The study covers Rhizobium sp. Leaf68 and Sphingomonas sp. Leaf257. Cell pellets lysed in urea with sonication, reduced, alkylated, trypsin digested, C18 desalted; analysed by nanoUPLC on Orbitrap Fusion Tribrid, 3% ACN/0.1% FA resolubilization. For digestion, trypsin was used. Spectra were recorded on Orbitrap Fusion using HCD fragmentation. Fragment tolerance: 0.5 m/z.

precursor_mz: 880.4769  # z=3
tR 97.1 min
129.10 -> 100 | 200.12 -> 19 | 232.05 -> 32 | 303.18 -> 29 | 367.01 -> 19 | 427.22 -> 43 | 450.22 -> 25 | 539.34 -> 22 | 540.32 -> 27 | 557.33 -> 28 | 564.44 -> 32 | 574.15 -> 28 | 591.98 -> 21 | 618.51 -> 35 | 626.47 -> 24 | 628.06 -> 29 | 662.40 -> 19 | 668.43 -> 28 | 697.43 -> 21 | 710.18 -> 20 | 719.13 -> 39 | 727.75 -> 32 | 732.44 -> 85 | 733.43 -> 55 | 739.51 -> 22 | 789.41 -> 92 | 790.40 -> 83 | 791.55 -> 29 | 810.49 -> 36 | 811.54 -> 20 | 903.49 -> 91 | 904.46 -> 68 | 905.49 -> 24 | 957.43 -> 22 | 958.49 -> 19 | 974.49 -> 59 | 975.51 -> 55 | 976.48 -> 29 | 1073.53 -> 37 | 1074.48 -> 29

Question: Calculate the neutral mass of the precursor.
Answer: It is 2638.409 Da, since (m/z − 1.00728) × 3 gives that value.

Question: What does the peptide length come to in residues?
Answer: Peptide length = 27 residues.

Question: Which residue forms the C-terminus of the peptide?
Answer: That is arginine (R).

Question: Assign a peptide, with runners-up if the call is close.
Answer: AAKPTLDLPTSSALSIVANGPANFAGR (confidence 0.99)

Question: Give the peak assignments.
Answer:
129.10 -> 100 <?> | 200.12 -> 19 <?> | 232.05 -> 32 <y2> | 303.18 -> 29 <y3> | 367.01 -> 19 <y7^2> | 427.22 -> 43 <?> | 450.22 -> 25 <y4> | 539.34 -> 22 <?> | 540.32 -> 27 <?> | 557.33 -> 28 <?> | 564.44 -> 32 <y5> | 574.15 -> 28 <?> | 591.98 -> 21 <b12^2> | 618.51 -> 35 <b13-H2O^2> | 626.47 -> 24 <?> | 628.06 -> 29 <?> | 662.40 -> 19 <?> | 668.43 -> 28 <?> | 697.43 -> 21 <b7> | 710.18 -> 20 <?> | 719.13 -> 39 <?> | 727.75 -> 32 <b15^2> | 732.44 -> 85 <y7> | 733.43 -> 55 <?> | 739.51 -> 22 <?> | 789.41 -> 92 <y8> | 790.40 -> 83 <?> | 791.55 -> 29 <?> | 810.49 -> 36 <b8> | 811.54 -> 20 <b8+i> | 903.49 -> 91 <y9> | 904.46 -> 68 <?> | 905.49 -> 24 <?> | 957.43 -> 22 <y10-NH3> | 958.49 -> 19 <?> | 974.49 -> 59 <y10> | 975.51 -> 55 <?> | 976.48 -> 29 <?> | 1073.53 -> 37 <y11> | 1074.48 -> 29 <y11+i>

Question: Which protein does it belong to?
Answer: Catalase (HKX05_19820, A0A7Y7QYC4, Sphingomonas sanguinis), residues 544 to 570.

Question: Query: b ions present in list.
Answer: b7, b8, b12 and b15.